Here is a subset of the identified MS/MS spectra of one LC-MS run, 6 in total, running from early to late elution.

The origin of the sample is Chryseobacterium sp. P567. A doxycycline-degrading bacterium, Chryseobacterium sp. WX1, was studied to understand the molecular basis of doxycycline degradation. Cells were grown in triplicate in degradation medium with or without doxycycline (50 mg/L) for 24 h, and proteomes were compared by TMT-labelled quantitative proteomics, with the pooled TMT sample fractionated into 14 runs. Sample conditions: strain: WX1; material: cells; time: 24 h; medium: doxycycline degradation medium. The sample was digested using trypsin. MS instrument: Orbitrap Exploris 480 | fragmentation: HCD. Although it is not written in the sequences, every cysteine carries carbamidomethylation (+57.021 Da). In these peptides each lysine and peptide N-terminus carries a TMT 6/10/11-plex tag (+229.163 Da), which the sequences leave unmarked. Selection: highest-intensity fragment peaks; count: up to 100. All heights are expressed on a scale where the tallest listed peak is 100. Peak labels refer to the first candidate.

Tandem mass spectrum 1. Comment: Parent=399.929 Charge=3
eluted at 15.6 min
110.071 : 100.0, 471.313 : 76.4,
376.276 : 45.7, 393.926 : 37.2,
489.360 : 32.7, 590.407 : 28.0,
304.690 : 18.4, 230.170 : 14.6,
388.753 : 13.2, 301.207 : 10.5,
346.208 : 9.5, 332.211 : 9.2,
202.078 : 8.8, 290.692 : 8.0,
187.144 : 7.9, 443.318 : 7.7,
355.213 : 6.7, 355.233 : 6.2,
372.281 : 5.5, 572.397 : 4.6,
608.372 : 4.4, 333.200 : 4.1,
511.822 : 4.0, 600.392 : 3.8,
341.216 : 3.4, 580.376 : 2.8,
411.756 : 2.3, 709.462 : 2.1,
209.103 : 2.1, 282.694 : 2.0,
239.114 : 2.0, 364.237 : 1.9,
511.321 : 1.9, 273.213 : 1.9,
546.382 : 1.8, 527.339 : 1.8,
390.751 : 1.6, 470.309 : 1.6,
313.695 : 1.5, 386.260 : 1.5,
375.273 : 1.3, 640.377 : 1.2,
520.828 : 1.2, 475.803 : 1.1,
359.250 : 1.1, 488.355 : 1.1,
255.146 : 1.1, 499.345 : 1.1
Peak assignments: imm. H at 110.071; b3+ at 471.313; y1+ at 376.276; parent-H2O+++ at 393.926; y2+ at 489.360; y3+ at 590.407; b4++ at 304.690; cleaved tag at 230.170; b1+ at 301.207; b5-H2O++ at 346.208; a3+ at 443.318; b5++ at 355.213; y4-H2O++ at 355.233; a2+ at 372.281; y3-H2O+ at 572.397; b4+ at 608.372; a4+ at 580.376; b6++ at 411.756; y4-H2O+ at 709.462; internal-AH at 209.103; internal-HT at 239.114; y4++ at 364.237; a1+ at 273.213; y5-H2O++ at 390.751; y1-NH3+ at 359.250
Match: AVAHTIK (98%)
Theoretical neutral mass: 1196.7647 Da | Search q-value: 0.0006 | Residues whose order the peaks leave open: V2-A3

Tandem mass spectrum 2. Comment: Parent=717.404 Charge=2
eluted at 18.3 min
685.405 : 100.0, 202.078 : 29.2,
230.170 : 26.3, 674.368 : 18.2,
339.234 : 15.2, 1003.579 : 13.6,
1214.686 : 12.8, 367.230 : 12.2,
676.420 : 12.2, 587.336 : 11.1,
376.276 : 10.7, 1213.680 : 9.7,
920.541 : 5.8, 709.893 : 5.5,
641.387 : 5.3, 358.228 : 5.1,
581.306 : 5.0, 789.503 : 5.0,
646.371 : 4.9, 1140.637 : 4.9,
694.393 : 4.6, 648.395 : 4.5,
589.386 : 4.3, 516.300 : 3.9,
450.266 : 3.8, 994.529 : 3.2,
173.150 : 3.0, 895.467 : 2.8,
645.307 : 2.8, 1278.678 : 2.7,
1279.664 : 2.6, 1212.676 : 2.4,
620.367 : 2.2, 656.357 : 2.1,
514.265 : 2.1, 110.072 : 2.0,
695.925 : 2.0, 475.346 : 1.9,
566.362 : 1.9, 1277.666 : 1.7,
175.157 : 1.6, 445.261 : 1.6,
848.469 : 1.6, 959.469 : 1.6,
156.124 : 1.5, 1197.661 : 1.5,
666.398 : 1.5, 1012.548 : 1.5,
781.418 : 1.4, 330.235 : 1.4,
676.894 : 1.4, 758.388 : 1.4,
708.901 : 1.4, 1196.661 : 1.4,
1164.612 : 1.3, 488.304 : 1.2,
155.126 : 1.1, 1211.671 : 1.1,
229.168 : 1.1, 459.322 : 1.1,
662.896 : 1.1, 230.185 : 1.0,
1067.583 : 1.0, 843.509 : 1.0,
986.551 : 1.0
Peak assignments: parent-CH4SO++ at 685.405; cleaved tag at 230.170; a1+ at 339.234; y7-CH4SO+ at 1003.579; b1+ at 367.230; y4+ at 676.420; y1+ at 376.276; y6+ at 920.541; b3-CH4SO+ at 581.306; y5+ at 789.503; b4-CH4SO+ at 694.393; y3+ at 589.386; b2-CH4SO+ at 450.266; b7-CH4SO+ at 994.529; b6-CH4SO+ at 895.467; b3+ at 645.307; b2+ at 514.265; imm. H at 110.072; y2+ at 475.346; b6+ at 959.469; b4+ at 758.388; parent-NH3++ at 708.901; y7+ at 1067.583
Match: HM[+15.9949]MISNVK (99%)
Theoretical neutral mass: 1432.7936 Da | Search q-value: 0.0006 | Residues whose order the peaks leave open: none

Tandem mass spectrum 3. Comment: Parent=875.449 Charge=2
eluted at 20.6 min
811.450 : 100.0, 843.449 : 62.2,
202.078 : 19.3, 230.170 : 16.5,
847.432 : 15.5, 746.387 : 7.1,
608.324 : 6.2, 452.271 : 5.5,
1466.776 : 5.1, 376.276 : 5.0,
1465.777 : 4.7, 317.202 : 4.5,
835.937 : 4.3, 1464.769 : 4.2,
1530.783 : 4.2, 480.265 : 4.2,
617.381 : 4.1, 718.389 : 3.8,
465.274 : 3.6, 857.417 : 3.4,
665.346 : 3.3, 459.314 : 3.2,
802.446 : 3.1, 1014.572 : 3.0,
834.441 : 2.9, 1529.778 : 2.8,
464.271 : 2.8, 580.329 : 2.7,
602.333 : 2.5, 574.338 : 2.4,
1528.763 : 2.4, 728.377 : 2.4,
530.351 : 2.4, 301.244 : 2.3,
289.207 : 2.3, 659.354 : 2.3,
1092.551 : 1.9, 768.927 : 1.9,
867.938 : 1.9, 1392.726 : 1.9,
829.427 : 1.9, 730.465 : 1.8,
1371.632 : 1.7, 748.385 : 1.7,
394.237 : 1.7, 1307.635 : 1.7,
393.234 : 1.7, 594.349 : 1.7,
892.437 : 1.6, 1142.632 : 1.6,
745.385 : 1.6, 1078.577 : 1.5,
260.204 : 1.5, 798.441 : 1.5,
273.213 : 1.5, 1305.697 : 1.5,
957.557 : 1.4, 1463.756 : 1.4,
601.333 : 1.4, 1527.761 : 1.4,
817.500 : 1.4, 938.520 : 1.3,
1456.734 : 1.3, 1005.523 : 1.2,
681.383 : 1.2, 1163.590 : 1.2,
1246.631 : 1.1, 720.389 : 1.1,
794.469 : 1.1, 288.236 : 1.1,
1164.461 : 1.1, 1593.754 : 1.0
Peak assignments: parent-CH4SO++ at 843.449; cleaved tag at 230.170; b3+ at 608.324; a2+ at 452.271; y1+ at 376.276; b1+ at 317.202; b2+ at 480.265; y4-CH4SO+ at 617.381; b4+ at 665.346; y2-CH4SO+ at 459.314; a3+ at 580.329; y3-CH4SO+ at 530.351; a1+ at 289.207; b9-CH4SO+ at 1092.551; y5-CH4SO+ at 730.465; b5-CH4SO+ at 748.385; y3+ at 594.349; b7-CH4SO+ at 892.437; y9-CH4SO+ at 1078.577; y6-CH4SO+ at 817.500; y7+ at 938.520; b8-CH4SO+ at 1005.523; y4+ at 681.383; b10-CH4SO+ at 1163.590; y5+ at 794.469
Match: SYQGM[+15.9949]GSLSAM[+15.9949]K (90%)
Theoretical neutral mass: 1748.8843 Da | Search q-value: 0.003 | Residues whose order the peaks leave open: G6-S7, A10-M11

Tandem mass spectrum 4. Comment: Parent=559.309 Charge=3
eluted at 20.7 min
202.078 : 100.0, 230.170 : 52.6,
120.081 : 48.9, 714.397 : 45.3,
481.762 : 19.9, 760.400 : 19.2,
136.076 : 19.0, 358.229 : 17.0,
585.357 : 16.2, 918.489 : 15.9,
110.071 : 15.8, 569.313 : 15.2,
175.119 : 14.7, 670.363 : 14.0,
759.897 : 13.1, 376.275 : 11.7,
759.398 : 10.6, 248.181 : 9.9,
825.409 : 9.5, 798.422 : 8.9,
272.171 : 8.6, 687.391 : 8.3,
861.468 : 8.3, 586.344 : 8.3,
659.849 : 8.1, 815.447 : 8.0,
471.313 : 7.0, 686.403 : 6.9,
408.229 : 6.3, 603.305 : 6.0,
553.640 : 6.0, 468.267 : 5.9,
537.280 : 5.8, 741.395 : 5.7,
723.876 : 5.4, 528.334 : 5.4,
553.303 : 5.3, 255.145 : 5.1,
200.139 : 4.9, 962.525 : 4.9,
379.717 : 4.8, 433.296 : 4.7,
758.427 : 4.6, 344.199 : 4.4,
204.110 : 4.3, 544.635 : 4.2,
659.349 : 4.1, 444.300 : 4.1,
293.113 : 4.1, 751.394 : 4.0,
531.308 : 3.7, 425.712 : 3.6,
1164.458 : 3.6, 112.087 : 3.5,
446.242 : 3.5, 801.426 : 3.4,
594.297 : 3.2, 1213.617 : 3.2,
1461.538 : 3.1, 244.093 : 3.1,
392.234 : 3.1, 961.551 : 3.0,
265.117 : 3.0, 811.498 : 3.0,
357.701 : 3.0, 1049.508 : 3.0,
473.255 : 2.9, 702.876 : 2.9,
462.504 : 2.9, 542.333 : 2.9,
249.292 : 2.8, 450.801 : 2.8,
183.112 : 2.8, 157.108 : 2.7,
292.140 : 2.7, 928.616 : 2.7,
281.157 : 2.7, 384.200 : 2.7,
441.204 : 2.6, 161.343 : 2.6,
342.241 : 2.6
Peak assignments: cleaved tag at 230.170; imm. F at 120.081; b5+ at 714.397; y9++ at 481.762; b1+ at 358.229; b4+ at 585.357; b7+ at 918.489; y5-NH3+ at 569.313; y1+ at 175.119; y6-NH3+ at 670.363; y8-NH3+ at 798.422; y2+ at 272.171; y6+ at 687.391; b6+ at 861.468; y5+ at 586.344; y13++ at 659.849; y8+ at 815.447; b2+ at 471.313; a5+ at 686.403; y8++ at 408.229; y12++ at 603.305; parent-H2O+++ M+1 at 553.640; y4-NH3+ at 468.267; y10-H2O++ at 537.280; y7-NH3+ at 741.395; b3+ at 528.334; parent-H2O+++ at 553.303; y2-NH3+ at 255.145; y9+ at 962.525; y7++ at 379.717; y7+ at 758.427; y6++ at 344.199; imm. R-NH3 at 112.087; y12-H2O++ at 594.297; internal-GGE at 244.093; b12++ at 702.876; y1-H2O+ at 157.108
Match: QIGGEFGATTGRPR (99%)
Theoretical neutral mass: 1674.9005 Da | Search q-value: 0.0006 | Residues whose order the peaks leave open: T10-R12

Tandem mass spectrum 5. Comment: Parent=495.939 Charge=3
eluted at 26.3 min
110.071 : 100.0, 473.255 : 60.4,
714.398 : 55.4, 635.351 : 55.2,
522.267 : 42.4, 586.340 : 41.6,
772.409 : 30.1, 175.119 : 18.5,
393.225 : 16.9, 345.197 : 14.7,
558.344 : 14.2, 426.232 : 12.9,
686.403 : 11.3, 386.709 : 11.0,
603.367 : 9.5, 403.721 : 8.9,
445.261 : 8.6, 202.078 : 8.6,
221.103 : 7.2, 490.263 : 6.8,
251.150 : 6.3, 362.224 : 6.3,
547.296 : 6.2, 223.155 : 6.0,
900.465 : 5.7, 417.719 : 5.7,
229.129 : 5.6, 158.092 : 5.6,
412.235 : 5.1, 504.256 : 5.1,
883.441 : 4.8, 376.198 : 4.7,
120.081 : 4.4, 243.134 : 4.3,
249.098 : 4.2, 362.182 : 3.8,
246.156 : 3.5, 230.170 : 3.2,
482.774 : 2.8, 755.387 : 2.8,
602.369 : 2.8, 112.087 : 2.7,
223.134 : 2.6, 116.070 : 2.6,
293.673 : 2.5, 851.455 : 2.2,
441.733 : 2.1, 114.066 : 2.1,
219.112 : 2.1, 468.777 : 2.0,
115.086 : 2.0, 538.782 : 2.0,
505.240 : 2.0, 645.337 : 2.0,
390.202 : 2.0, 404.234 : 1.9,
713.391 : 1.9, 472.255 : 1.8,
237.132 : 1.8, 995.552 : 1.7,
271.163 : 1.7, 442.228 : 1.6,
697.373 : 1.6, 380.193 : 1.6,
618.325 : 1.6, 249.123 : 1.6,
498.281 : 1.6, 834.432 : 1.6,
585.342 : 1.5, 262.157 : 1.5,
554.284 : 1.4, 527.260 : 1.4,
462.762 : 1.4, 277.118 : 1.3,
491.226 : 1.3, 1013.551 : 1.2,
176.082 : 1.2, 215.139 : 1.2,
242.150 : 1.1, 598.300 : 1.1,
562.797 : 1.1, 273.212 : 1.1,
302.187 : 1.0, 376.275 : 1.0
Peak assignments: imm. H at 110.071; b2+ at 473.255; b4+ at 714.398; y5+ at 635.351; y4+ at 522.267; b3+ at 586.340; y6+ at 772.409; y1+ at 175.119; y3+ at 393.225; b1+ at 345.197; a3+ at 558.344; b5++ at 426.232; a4+ at 686.403; y6++ at 386.709; a2+ at 445.261; parent-NH3+++ at 490.263; internal-HL at 251.150; b7++ at 547.296; internal-HL-CO at 223.155; y7+ at 900.465; b5-NH3++ at 417.719; y2-NH3+ at 229.129; y1-NH3+ at 158.092; y4-H2O+ at 504.256; y7-NH3+ at 883.441; y3-NH3+ at 376.198; imm. F at 120.081; internal-LE at 243.134; internal-HLE-H2O at 362.182; y2+ at 246.156; cleaved tag at 230.170; b6++ at 482.774; y6-NH3+ at 755.387; imm. R-NH3 at 112.087; b5+ at 851.455; y7-H2O++ at 441.733; internal-FA at 219.112; b7-NH3++ at 538.782; y4-NH3+ at 505.240; internal-LEF at 390.202; y7-NH3++ at 442.228; b4-NH3+ at 697.373; internal-HLE at 380.193; y5-NH3+ at 618.325; internal-EF-CO at 249.123; b5-NH3+ at 834.432; internal-HLEF at 527.260; internal-EF at 277.118; y8+ at 1013.551; internal-LE-CO at 215.139; internal-QL at 242.150; y9-NH3++ at 562.797
Match: DQLQHLEFAR (99%)
Theoretical neutral mass: 1484.7939 Da | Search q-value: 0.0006 | Residues whose order the peaks leave open: none

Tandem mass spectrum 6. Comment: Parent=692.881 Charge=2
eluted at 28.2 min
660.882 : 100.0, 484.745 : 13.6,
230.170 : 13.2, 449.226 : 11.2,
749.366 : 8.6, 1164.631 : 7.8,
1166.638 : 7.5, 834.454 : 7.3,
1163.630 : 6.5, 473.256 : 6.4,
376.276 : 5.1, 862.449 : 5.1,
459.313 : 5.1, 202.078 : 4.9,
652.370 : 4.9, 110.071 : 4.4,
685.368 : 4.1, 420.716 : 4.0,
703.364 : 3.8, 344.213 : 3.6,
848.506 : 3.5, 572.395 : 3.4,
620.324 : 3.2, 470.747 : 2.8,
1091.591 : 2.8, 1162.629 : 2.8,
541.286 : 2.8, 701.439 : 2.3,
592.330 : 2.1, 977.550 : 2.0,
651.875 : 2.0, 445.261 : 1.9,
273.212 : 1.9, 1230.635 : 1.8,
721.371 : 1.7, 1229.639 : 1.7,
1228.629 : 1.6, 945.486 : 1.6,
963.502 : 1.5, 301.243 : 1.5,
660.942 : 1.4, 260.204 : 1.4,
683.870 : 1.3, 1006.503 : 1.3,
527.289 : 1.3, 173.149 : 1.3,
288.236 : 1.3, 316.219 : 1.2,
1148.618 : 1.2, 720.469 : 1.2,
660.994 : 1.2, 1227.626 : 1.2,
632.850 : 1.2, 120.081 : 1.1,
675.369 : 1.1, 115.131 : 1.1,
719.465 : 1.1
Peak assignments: parent-CH4SO++ at 660.882; cleaved tag at 230.170; b4+ at 749.366; a5+ at 834.454; b2+ at 473.256; y1+ at 376.276; b5+ at 862.449; y2-CH4SO+ at 459.313; b1+ at 344.213; y5-CH4SO+ at 848.506; y3-CH4SO+ at 572.395; b3+ at 620.324; y4-CH4SO+ at 701.439; a3+ at 592.330; y6-CH4SO+ at 977.550; a2+ at 445.261; a4+ at 721.371; b6-CH4SO+ at 945.486; parent-H2O++ at 683.870; a1+ at 316.219; imm. F at 120.081
Match: NEFEIM[+15.9949]K (90%)
Theoretical neutral mass: 1383.7474 Da | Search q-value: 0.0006 | Residues whose order the peaks leave open: none